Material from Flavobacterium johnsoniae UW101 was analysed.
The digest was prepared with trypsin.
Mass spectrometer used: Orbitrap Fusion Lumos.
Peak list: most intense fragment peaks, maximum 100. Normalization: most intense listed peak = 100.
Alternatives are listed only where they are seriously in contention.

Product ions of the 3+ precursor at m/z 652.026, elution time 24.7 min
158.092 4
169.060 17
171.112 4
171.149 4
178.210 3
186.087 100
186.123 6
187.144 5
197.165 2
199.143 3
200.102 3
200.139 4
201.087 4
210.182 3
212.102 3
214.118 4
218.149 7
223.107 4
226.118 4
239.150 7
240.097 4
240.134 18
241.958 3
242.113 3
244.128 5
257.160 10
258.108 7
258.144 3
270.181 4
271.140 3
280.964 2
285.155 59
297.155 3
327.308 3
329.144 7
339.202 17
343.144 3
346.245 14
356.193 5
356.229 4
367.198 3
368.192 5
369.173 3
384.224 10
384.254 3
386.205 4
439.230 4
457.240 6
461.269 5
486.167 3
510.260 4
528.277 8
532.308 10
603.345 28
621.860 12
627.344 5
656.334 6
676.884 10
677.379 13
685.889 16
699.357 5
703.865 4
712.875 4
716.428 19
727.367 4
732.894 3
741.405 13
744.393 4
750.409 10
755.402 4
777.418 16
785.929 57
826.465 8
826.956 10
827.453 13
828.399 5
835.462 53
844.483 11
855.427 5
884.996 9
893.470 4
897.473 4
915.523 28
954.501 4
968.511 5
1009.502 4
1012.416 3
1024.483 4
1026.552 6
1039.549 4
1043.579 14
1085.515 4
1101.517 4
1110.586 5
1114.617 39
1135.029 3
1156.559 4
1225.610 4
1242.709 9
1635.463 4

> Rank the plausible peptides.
{"ANVVAEQKAQAQLAADKAK": "99%"}

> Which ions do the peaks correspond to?
158.09 is a2 | 169.06 is b2-NH3 | 171.11 is internal VA | 171.15 is internal VV-CO | 186.09 is b2 | 186.12 is internal NV-CO | 199.14 is internal VV | 200.10 is internal AQ | 200.14 is y2-H2O | 201.09 is internal AE | 214.12 is internal NV | 218.15 is y2 | 240.10 is internal EQ-H2O | 244.13 is internal DK | 257.16 is a3 | 258.11 is internal EQ | 258.14 is y5-NH3²⁺ | 270.18 is internal VVA | 271.14 is internal AQA | 285.16 is b3 | 329.14 is internal AEQ | 346.25 is y3 | 356.23 is a4 | 367.20 is b4-NH3 | 368.19 is internal EQK-H2O | 384.22 is b4 | 386.21 is internal EQK | 457.24 is internal AEQK | 461.27 is y4 | 532.31 is y5 | 603.35 is y6 | 621.86 is y12²⁺ | 676.88 is y13-H2O²⁺ | 677.38 is y13-NH3²⁺ | 685.89 is y13²⁺ | 716.43 is y7 | 741.41 is y14-H2O²⁺ | 750.41 is y14²⁺ | 777.42 is y15-NH3²⁺ | 785.93 is y15²⁺ | 826.96 is y16-NH3²⁺ | 827.45 is y8-NH3 | 835.46 is y16²⁺ | 844.48 is y8 | 885.00 is y17²⁺ | 915.52 is y9 | 1026.55 is y10-NH3 | 1039.55 is b10 | 1043.58 is y10 | 1110.59 is b11 | 1114.62 is y11 | 1242.71 is y12

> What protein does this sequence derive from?
SprD (sprD, A1E5U4), residues 415 to 433.

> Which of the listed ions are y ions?
y2, y3, y4, y5, y6, y7, y8, y9, y10, y11, y12, y13, y14, y15, y16 and y17.

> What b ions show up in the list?
b2, b3, b4, b10 and b11.